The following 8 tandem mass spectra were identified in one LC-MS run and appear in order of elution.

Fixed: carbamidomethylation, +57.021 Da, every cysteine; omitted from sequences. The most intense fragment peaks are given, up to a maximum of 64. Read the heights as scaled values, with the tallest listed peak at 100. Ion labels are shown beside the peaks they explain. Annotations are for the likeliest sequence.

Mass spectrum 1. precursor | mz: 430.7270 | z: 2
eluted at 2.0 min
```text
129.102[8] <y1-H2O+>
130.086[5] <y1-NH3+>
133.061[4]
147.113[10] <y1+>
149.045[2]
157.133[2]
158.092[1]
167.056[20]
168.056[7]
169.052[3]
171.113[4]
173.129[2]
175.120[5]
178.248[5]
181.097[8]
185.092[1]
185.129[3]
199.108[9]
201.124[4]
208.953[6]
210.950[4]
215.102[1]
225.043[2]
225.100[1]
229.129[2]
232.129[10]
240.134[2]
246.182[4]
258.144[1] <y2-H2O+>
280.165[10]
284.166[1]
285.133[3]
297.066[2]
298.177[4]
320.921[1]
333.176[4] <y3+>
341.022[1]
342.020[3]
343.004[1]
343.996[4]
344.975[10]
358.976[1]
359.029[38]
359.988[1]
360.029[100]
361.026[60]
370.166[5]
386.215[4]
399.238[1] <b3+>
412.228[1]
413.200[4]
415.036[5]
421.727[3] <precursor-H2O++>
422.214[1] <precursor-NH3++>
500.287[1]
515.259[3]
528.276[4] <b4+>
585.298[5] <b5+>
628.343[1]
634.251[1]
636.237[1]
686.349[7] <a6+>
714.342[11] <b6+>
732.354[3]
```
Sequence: REIEGEK
Confidence: 85%
Lower-ranked matches: anything else (15%)
Intensity explained: 13%
Bond coverage: 4 of 6

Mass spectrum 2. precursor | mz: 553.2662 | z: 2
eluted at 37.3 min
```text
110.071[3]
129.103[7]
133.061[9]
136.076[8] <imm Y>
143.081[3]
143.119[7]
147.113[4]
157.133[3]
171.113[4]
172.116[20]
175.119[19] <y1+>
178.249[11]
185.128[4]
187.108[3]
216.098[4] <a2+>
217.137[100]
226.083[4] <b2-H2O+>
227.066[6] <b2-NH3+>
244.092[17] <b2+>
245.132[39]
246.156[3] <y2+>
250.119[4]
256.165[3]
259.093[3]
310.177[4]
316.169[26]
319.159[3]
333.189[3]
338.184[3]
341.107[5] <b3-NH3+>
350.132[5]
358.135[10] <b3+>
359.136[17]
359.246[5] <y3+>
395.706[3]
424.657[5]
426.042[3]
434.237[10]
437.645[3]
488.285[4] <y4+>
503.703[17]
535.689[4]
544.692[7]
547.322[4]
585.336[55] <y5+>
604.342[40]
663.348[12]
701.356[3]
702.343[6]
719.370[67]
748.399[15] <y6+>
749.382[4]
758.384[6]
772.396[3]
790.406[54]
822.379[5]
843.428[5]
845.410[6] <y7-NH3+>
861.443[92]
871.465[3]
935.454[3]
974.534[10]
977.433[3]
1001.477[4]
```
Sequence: DQNYPELAR
Confidence: 99%
Lower-ranked matches: none close
Intensity explained: 19%
Bond coverage: 7 of 8
Likely also present: MLAADGLTTGR [z=2] - 245.132 [b2+], 316.169 [b3+], 333.189 [y3+], 434.237 [y4+], 547.322 [y5+], 604.342 [y6+], 719.370 [y7+], 790.406 [y8+], 861.443 [y9+], 974.534 [y10+]

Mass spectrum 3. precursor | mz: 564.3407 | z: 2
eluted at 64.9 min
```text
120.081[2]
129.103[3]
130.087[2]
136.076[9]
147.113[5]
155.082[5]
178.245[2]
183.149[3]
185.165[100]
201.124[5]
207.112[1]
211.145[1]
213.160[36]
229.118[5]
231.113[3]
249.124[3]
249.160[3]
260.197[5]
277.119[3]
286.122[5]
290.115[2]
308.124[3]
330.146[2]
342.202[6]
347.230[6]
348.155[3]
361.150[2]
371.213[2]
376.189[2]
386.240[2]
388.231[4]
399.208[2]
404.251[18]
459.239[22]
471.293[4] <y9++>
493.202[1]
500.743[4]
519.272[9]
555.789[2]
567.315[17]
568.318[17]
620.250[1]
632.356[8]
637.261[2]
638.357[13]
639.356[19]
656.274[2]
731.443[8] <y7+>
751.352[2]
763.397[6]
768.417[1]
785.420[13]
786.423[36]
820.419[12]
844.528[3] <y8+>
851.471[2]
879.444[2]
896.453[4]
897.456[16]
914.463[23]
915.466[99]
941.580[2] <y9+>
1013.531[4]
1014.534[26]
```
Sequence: VSPLGTALTIR
Confidence: 90%
Lower-ranked matches: none close
Intensity explained: 3%
Bond coverage: 3 of 10
Likely also present: IVEFAYGSLK [z=2] - 147.113 [y1+], 213.160 [b2+], 260.197 [y2+], 342.202 [b3+], 347.230 [y3+], 404.251 [y4+], 567.315 [y5+], 785.420 [y7+], 914.463 [y8+], 1013.531 [y9+]

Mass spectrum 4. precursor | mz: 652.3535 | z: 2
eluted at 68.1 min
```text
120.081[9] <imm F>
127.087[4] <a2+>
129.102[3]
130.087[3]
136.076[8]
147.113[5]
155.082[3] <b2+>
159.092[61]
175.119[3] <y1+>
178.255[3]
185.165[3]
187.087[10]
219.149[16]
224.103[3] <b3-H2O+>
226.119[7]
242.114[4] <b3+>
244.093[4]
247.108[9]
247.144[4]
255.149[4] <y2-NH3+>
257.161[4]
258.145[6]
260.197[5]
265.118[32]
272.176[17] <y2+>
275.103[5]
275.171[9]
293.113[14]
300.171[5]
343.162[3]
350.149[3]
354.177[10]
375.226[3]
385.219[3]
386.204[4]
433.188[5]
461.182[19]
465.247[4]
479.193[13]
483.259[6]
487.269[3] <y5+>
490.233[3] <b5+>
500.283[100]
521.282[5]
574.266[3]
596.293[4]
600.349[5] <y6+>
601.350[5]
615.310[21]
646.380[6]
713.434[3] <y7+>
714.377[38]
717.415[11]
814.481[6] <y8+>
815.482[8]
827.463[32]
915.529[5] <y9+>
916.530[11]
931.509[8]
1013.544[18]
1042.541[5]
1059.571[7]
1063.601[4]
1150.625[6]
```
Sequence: GPSFTTIIASGPR
Confidence: 90%
Lower-ranked matches: none close
Intensity explained: 11%
Bond coverage: 9 of 12
Likely also present: EYWIVDPQQK [z=2] - 147.113 [y1+], 275.171 [y2+], 293.113 [b2+], 479.193 [b3+], 500.283 [y4+], 615.310 [y5+], 714.377 [y6+], 827.463 [y7+], 1013.544 [y8+]

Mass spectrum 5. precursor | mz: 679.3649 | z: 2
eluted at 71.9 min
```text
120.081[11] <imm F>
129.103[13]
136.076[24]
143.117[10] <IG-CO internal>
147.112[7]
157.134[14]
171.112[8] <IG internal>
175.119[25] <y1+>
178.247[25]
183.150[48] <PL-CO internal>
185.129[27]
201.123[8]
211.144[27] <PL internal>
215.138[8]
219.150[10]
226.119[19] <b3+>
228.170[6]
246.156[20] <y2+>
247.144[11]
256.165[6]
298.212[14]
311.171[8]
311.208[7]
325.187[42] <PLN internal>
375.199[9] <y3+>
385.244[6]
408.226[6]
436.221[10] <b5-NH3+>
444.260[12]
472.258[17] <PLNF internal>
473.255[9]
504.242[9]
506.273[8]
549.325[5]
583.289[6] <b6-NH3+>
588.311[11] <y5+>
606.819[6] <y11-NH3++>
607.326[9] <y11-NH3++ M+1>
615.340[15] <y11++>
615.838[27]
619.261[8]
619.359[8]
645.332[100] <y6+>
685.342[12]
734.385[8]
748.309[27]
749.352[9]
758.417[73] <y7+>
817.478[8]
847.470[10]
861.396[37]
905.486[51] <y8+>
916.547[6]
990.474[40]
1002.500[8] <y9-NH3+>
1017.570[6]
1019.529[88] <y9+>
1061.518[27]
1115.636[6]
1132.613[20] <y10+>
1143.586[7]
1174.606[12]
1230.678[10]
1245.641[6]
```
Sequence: GAPLNFIGNVEAR
Confidence: 99%
Lower-ranked matches: none close
Intensity explained: 55%
Bond coverage: 10 of 12

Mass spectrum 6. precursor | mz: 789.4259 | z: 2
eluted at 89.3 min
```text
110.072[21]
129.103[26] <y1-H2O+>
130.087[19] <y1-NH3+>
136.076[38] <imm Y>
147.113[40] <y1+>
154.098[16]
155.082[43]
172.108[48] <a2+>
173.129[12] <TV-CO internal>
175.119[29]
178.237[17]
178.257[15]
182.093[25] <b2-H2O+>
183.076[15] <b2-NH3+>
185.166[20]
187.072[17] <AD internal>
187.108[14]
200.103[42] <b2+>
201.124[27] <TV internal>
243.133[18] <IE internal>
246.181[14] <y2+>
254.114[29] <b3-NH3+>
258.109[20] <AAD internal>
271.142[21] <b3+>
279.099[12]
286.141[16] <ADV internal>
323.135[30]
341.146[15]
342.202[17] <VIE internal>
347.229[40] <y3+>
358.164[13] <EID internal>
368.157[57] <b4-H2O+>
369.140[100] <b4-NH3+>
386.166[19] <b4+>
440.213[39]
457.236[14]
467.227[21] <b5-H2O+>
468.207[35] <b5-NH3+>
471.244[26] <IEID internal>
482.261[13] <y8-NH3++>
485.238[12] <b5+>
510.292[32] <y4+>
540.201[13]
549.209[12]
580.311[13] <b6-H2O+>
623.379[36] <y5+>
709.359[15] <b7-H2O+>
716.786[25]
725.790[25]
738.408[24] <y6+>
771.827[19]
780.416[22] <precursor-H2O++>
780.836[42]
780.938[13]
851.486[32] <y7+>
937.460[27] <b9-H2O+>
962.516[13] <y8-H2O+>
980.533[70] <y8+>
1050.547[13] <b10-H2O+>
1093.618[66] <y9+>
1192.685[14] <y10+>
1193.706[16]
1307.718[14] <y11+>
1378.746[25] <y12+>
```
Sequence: QAADVIEIDLYTVK
Confidence: 99%
Lower-ranked matches: none close
Intensity explained: 73%
Bond coverage: 12 of 13

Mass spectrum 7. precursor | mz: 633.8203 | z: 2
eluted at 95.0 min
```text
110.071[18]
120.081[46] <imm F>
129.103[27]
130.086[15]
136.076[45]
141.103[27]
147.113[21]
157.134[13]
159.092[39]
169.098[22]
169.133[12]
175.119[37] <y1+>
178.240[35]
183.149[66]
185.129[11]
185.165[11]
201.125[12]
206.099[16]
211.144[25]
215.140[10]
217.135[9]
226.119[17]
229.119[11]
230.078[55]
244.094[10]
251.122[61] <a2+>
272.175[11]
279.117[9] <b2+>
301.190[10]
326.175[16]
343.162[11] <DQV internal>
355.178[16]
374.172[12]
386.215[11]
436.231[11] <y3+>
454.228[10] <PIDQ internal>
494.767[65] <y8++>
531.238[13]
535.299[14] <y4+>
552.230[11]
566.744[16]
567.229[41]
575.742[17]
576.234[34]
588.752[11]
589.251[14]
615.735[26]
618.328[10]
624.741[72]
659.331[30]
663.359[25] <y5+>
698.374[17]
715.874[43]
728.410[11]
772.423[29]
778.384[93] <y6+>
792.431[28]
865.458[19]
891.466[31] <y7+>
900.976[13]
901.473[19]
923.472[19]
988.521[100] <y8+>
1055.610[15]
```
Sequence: MFPIDQVFNR
Confidence: 99%
Lower-ranked matches: none close
Intensity explained: 32%
Bond coverage: 7 of 9

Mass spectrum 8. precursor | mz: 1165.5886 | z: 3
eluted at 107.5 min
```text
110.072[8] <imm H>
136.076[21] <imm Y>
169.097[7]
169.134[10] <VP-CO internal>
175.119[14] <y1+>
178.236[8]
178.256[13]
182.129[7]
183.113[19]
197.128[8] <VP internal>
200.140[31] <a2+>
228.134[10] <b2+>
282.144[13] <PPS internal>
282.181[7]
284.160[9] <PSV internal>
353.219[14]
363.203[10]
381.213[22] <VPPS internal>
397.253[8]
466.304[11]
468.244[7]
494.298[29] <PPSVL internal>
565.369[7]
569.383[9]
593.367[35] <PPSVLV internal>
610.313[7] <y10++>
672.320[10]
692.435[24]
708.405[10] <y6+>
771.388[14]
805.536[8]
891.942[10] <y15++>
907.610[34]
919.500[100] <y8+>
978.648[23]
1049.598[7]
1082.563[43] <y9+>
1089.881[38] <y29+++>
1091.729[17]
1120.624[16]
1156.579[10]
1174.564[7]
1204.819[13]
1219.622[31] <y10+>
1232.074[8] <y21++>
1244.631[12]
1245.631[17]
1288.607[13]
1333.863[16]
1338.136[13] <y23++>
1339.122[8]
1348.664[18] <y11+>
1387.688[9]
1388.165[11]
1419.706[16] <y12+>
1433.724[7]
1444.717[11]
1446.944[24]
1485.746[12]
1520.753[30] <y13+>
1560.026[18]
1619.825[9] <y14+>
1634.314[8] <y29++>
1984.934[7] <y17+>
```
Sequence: QVPPSVLVVLDEAYSDYVTAEHYPNSLAYVR
Confidence: 98%
Lower-ranked matches: none close
Intensity explained: 54%
Bond coverage: 14 of 30

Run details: This sample is of Moorella thermoacetica ATCC 39073 origin. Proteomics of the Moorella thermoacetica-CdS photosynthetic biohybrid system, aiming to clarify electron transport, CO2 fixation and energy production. Recorded for this sample: strain: ATCC 39073. Proteins were digested with trypsin. Spectra were recorded on Orbitrap Fusion Lumos using HCD fragmentation.